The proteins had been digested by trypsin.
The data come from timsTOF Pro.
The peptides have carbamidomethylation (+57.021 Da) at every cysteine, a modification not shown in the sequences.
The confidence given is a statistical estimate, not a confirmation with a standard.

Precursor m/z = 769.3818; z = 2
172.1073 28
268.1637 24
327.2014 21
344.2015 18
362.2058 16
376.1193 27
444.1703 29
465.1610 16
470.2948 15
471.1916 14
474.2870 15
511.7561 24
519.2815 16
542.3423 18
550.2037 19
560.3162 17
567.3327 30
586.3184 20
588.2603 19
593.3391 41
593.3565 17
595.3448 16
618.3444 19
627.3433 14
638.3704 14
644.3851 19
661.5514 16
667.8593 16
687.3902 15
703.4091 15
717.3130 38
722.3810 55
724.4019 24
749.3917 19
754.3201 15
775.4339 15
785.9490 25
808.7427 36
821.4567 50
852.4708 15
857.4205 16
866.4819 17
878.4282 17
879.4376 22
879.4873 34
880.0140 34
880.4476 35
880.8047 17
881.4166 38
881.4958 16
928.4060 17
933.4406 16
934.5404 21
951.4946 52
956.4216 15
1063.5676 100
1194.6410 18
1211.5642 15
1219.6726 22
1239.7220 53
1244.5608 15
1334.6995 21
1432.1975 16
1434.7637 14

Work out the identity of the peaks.
593.3391 is y5 | 722.3810 is y6 | 821.4567 is y7 | 934.5404 is y8 | 1063.5676 is y9 | 1194.6410 is y10 | 717.3130 is b6 | 376.1193 is internal-DME

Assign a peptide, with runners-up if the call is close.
{"DLDMELVEAYLAR": "99%"}

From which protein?
DNA topoisomerase 1 (topA, A0A0H3CA12), residues 129 to 141.

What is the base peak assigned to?
You are looking at y9 at m/z 1063.5676, which corresponds to the last 9 residues (ELVEAYLAR), charge 1+.

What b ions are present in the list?
b6.

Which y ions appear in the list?
y5, y6, y7, y8, y9 and y10.